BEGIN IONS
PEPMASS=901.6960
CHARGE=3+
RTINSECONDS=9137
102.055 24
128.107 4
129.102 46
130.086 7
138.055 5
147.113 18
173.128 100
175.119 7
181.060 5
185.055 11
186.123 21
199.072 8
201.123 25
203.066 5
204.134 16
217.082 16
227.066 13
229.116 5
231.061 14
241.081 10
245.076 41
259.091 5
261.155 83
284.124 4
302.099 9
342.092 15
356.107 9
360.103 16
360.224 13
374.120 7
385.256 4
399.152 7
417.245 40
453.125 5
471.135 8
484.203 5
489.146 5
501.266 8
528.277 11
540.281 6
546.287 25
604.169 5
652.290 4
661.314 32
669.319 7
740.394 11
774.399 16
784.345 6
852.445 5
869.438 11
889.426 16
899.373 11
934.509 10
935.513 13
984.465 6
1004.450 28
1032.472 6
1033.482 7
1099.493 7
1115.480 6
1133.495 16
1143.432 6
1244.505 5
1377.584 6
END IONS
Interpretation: SLGKDGS(+79.97)LEDDEDEEDDLDEGVGGK
Assignment confidence: 0.99
Formula: C104H164N27O55P
Calculated mass: 2702.0604 Da
Intensity explained: 82%
Protein match: General transcription factor 3C polypeptide 1 (GTF3C1, Q12789)
Position in protein: 1605-1629
Species: Homo sapiens
Residues the ladder does not order: S1-L2, G3-D5, G6-E14
Fragment assignments: y1 (147.11), y2 (204.13), y3 (261.16), y4 (360.22), y5 (417.25), y6 (546.29), y7 (661.31), y8 (774.40), y9 (889.43), y10 (1004.45), y11 (1133.50), b2 (201.12), b5 (501.27), y1-H2O (129.10), y1-NH3 (130.09), y2-H2O (186.12), y6-H2O (528.28), y11-H2O (1115.48), b6-H2O (540.28), b8-H3PO4 (740.39), b9-H3PO4 (869.44), b10-H3PO4 (984.47), b11-H3PO4 (1099.49), a2 (173.13), int DD-CO (203.07), int ED-CO (217.08), int ED-H2O (227.07), int DL (229.12), int DD (231.06), int EE-H2O (241.08), int ED (245.08), int EE (259.09), int DEG (302.10), int EDD-H2O (342.09), int EDE-H2O (356.11), int EDD (360.10), int EDE (374.12), int EDDE (489.15), imm(E) (102.06)

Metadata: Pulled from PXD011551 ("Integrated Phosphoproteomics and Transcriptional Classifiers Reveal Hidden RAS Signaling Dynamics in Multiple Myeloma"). The specimen is from Homo sapiens. Conditions of this sample: health: multiple myeloma; strain: AMO-1; extract: phosphopeptide enrichment (Fe3+-IMAC). The sample was digested using trypsin. The peptide ions were fragmented by HCD; the mass spectrometer was Q Exactive Plus.